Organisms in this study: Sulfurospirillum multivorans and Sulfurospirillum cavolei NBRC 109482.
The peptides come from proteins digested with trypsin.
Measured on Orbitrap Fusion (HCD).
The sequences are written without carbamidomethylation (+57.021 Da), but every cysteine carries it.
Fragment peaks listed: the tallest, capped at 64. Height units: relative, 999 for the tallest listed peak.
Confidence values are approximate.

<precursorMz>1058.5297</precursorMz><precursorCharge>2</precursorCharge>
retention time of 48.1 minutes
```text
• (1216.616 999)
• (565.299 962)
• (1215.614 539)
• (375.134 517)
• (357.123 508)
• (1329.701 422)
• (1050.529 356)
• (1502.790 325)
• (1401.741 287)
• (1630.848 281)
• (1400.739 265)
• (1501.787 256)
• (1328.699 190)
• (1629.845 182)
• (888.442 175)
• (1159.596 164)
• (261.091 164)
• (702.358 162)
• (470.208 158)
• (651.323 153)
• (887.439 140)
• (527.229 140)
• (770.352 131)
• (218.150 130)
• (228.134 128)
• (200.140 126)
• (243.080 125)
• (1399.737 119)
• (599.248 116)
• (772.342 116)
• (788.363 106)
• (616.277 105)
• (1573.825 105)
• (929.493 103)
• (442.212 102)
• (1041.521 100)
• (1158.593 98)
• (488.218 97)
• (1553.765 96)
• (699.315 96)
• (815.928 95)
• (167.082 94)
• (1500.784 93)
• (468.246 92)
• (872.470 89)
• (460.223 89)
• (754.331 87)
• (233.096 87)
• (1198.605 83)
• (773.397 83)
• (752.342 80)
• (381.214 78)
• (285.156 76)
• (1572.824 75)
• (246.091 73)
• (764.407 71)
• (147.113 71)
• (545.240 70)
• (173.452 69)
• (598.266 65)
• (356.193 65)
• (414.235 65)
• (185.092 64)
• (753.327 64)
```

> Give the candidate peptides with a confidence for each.
EMNLGATAIGTGINAHPSYAK
Reliability: 99%

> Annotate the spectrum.
y5 at 565.299; y12 at 1215.614; b3 at 375.134; b3-H2O at 357.123; y13 at 1328.699; b2 at 261.091; y6 at 702.358; b4-H2O at 470.208; y8 at 887.439; b5-H2O at 527.229; b8-H2O at 770.352; y2 at 218.150; NL internal at 228.134; y2-H2O at 200.140; b2-H2O at 243.080; y14 at 1399.737; b6-NH3 at 599.248; b8 at 788.363; b6 at 616.277; y11 at 1158.593; b4 at 488.218; b7-H2O at 699.315; PS-H2O internal at 167.082; y15 at 1500.784; y4 at 468.246; a4 at 460.223; a2 at 233.096; y7 at 773.397; y3 at 381.214; NLG internal at 285.156; MN internal at 246.091; y1 at 147.113; b5 at 545.240; b6-H2O at 598.266; NLGA internal at 356.193; PS internal at 185.092

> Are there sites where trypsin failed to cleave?
Zero.

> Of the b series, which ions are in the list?
b2, b3, b4, b5, b6 and b8.

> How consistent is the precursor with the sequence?
The error is +1.4 ppm relative to the theoretical m/z of 1058.5282.

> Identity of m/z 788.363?
The signal at m/z 788.363 corresponds to b8, namely the first 8 residues (EMNLGATA), charge 1+.